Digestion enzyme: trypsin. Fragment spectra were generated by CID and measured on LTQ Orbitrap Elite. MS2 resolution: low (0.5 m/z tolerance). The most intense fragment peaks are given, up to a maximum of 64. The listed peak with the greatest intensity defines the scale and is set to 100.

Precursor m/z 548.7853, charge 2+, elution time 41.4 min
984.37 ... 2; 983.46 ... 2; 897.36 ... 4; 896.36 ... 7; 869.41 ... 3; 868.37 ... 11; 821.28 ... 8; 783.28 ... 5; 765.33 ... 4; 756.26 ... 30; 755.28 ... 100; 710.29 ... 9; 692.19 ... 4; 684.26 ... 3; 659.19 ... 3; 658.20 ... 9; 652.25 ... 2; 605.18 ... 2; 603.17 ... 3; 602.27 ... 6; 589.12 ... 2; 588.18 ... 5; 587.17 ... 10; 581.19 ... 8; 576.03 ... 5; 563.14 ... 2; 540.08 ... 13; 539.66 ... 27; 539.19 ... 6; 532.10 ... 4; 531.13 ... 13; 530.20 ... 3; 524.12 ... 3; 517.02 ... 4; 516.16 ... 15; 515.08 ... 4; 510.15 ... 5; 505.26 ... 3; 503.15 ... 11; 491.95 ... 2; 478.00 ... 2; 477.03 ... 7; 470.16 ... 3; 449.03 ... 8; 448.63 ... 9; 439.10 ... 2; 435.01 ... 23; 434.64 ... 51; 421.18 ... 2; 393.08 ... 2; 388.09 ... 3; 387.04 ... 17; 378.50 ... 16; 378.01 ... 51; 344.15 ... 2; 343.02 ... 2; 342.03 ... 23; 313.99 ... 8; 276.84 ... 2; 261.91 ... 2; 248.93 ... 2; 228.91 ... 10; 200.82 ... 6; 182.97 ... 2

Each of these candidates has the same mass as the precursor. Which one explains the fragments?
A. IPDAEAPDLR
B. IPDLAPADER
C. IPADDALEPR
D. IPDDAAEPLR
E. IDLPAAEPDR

The answer is E, IDLPAAEPDR. Matched b and y ions per candidate: 2 for A, 6 for B, 2 for C, 2 for D and 16 for E.

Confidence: very high, 99%
Marked peaks: [(228.91, "b2"), (342.03, "b3"), (378.01, "y7(2+)"), (387.04, "y3"), (388.09, "y3 iso1"), (421.18, "b4-H2O"), (434.64, "y8(2+)"), (439.10, "b4"), (510.15, "b5"), (516.16, "y4"), (517.02, "y4 iso1"), (539.66, "p-H2O(2+)"), (563.14, "b6-H2O"), (581.19, "b6"), (587.17, "y5"), (588.18, "y5 iso1"), (658.20, "y6"), (659.19, "y6 iso1"), (692.19, "b7-H2O"), (710.29, "b7"), (755.28, "y7"), (756.26, "y7 iso1"), (868.37, "y8"), (869.41, "y8 iso1"), (983.46, "y9")]